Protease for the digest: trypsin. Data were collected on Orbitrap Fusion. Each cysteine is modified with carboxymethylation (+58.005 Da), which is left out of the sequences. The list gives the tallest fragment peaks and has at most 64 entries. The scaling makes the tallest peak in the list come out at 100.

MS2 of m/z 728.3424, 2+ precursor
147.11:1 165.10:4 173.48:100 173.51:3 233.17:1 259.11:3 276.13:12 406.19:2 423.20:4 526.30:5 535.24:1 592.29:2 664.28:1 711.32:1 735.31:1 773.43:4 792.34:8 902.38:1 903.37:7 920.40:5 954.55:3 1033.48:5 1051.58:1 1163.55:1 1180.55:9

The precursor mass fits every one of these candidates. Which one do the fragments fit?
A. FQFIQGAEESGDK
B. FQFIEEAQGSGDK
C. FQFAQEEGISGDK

Answer: A
Matches (b and y ions) = 11 for A, 7 for B and 6 for C.

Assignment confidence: 0.99
Labelled peaks:
m/z 276.13: b2
m/z 1180.55: y11
m/z 792.34: y8
m/z 903.37: y9-NH3
m/z 1033.48: y10
m/z 920.40: y9
m/z 423.20: b3
m/z 259.11: b2-NH3
m/z 406.19: y4
m/z 535.24: y5
m/z 902.38: y9-H2O
m/z 735.31: y7
m/z 664.28: y6
m/z 147.11: y1